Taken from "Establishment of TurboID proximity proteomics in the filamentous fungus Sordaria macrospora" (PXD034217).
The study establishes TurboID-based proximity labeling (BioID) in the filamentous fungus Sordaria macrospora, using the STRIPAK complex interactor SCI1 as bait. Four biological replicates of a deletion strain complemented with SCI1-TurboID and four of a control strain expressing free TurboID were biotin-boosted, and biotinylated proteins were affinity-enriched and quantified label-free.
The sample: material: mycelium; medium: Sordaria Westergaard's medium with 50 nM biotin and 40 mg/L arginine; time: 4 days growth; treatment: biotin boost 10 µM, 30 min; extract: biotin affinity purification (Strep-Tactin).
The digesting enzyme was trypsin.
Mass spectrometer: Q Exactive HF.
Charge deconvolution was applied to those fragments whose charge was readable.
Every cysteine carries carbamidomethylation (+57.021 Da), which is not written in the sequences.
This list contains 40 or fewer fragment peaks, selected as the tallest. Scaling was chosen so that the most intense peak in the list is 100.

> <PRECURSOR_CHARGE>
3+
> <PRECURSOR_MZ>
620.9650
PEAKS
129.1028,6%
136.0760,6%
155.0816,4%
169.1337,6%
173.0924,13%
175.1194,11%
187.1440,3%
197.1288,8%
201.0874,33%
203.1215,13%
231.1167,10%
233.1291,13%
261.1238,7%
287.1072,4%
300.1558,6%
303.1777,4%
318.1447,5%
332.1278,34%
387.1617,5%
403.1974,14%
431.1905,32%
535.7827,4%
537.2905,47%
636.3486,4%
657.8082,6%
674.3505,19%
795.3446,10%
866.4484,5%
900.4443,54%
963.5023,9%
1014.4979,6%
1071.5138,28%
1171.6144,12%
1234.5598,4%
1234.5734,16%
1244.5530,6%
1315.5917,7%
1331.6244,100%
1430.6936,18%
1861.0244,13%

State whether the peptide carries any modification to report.
No reportable modification.

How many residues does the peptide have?
Length: 16 residues.

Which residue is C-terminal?
Arginine, R.

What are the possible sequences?
AEMVVPYGNPEHPHQR (prob. 0.99)

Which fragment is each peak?
Imm-Y at 136.08, int. VP-CO at 169.13, a2+ at 173.09, y1+ at 175.12, int. VP at 197.13, b2+ at 201.09, int. MV-CO at 203.12, int. MV at 231.12, int. PY-CO at 233.13, int. PY at 261.12, y2+ at 303.18, int. PYG at 318.14, b3+ at 332.13, y4+ at 537.29, y11-NH3++ at 657.81, y5+ at 674.35, y7+ at 900.44, y9+ at 1071.51, y10+ at 1234.57, y11+ at 1331.62, y12+ at 1430.69

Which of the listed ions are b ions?
b2 and b3.

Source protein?
Amine oxidase (SMACR_00731, A0A8S9A3S4), residues 284 to 299.

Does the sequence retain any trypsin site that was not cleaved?
No, none.

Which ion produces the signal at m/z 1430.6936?
The peak at m/z 1430.6936 is y12+: the last 12 residues (VPYGNPEHPHQR), charge 1+.